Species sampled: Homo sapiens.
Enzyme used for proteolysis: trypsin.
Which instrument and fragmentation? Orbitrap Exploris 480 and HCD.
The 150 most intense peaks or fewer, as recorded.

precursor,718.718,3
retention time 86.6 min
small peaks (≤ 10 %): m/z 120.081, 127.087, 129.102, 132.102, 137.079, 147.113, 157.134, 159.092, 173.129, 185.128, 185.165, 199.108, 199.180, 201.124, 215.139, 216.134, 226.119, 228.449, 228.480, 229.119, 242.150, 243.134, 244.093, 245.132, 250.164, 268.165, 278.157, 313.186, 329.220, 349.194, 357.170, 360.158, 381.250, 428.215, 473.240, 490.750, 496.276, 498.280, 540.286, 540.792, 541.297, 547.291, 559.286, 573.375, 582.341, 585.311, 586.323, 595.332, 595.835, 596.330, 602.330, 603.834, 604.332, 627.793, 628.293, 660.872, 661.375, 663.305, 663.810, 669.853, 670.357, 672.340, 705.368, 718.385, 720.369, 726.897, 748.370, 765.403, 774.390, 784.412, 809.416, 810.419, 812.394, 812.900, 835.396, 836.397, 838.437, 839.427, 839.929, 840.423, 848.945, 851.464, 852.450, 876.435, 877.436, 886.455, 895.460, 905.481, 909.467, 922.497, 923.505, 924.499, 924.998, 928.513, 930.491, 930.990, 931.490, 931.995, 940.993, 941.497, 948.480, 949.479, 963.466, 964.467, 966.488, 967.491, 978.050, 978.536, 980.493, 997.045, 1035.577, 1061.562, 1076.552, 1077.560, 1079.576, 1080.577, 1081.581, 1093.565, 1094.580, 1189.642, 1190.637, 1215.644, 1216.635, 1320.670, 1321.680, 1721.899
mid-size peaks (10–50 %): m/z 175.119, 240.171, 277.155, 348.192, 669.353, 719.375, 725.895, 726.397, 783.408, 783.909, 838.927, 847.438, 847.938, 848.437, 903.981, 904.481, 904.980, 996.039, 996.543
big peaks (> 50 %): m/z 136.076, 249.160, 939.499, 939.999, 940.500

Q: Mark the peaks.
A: [(136.08, "Y immonium"), (137.08, "Y immonium isotope"), (157.13, "internal LA-CO"), (173.13, "internal LS-CO"), (175.12, "y1"), (185.13, "internal LA"), (201.12, "internal LS"), (229.12, "internal DL"), (242.15, "internal LQ"), (244.09, "internal QD"), (245.13, "internal LM"), (249.16, "a2"), (250.16, "a2 isotope"), (277.16, "b2"), (278.16, "b2 isotope"), (313.19, "internal ALQ"), (348.19, "b3"), (349.19, "b3 isotope"), (360.16, "internal DLM"), (428.22, "internal ALQD"), (473.24, "internal DLML"), (490.75, "y8²⁺"), (498.28, "y4-NH3"), (547.29, "y9²⁺"), (585.31, "y5-NH3"), (603.83, "y10²⁺"), (604.33, "y10²⁺ isotope"), (669.35, "y11²⁺"), (669.85, "y11²⁺ isotope"), (670.36, "y11²⁺ 2nd isotope"), (725.90, "y12²⁺"), (726.40, "y12²⁺ isotope"), (726.90, "y12²⁺ 2nd isotope"), (748.37, "y6-NH3"), (765.40, "y6"), (783.41, "y13²⁺"), (783.91, "y13²⁺ isotope"), (784.41, "y13²⁺ 2nd isotope"), (838.44, "y14-H2O²⁺"), (838.93, "y14-NH3²⁺"), (839.43, "y14-NH3²⁺ isotope"), (839.93, "y14-NH3²⁺ 2nd isotope"), (847.44, "y14²⁺"), (847.94, "y14²⁺ isotope"), (848.44, "y14²⁺ 2nd isotope"), (848.95, "y14²⁺ 3rd isotope"), (876.44, "y7-NH3"), (877.44, "y7-NH3 isotope"), (895.46, "y15-NH3²⁺"), (903.98, "y15²⁺"), (904.48, "y15²⁺ isotope"), (904.98, "y15²⁺ 2nd isotope"), (905.48, "y15²⁺ 3rd isotope"), (930.99, "y16-NH3²⁺"), (931.49, "y16-NH3²⁺ isotope"), (932.00, "y16-NH3²⁺ 2nd isotope"), (939.50, "y16²⁺"), (940.00, "y16²⁺ isotope"), (940.50, "y16²⁺ 2nd isotope"), (948.48, "b8"), (949.48, "b8 isotope"), (963.47, "y8-NH3"), (964.47, "y8-NH3 isotope"), (980.49, "y8"), (996.04, "y17²⁺"), (996.54, "y17²⁺ isotope"), (997.05, "y17²⁺ 2nd isotope"), (1061.56, "b9"), (1076.55, "y9-NH3"), (1077.56, "y9-NH3 isotope"), (1093.57, "y9"), (1189.64, "y10-NH3"), (1190.64, "y10-NH3 isotope"), (1320.67, "y11-NH3"), (1321.68, "y11-NH3 isotope")]

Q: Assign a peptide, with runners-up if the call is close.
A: YLALQDLMLLSQYSPSRR (confident, 99%)

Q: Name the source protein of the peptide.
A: Nucleoporin NDC1 (NDC1, Q9BTX1), residues 329 to 346.

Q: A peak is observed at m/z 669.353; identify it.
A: At m/z 669.353: y11²⁺, corresponding to the last 11 residues (MLLSQYSPSRR), charge 2+.

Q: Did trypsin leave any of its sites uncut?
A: Yes, 1; the enzyme did not cut after R17.